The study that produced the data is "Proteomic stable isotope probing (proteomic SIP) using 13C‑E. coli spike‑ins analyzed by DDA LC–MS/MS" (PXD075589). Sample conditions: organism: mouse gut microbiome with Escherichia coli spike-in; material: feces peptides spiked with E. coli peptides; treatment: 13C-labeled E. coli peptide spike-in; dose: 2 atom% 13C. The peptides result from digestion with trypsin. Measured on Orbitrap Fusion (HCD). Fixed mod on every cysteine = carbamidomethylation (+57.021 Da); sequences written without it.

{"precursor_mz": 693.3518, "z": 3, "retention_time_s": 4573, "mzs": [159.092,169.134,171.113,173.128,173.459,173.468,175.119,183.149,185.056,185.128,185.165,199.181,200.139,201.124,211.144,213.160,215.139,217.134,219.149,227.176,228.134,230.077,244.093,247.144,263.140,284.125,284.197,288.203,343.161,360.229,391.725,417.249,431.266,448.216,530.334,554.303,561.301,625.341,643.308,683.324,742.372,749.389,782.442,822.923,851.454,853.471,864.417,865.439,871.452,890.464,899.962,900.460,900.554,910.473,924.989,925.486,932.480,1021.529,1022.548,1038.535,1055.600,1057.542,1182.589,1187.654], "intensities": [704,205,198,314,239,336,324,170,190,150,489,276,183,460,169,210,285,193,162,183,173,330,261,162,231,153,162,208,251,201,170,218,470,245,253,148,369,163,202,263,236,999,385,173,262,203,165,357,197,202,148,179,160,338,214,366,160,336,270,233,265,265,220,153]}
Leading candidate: DNFDDLNLLKDTLLSEGR
Confidence: probable
Alternative assignments: -
Molecular formula: C89H144N24O33
Monoisotopic mass: 2077.0328 Da
Precursor error: +0.4 ppm
Bond coverage: 6 of 17
Neutral mass: 2077.034 Da
Order not shown by the fragments: D1-N2, D4-K10, D11-L13, S15-G17
Peak identities:
- 175.119: y1
- 448.216: y4
- 561.301: y5
- 890.464: y8
- 851.454: y15²⁺
- 924.989: y16²⁺
- 230.077: b2
- 643.308: b11-H2O²⁺
- 925.486: y16²⁺ iso1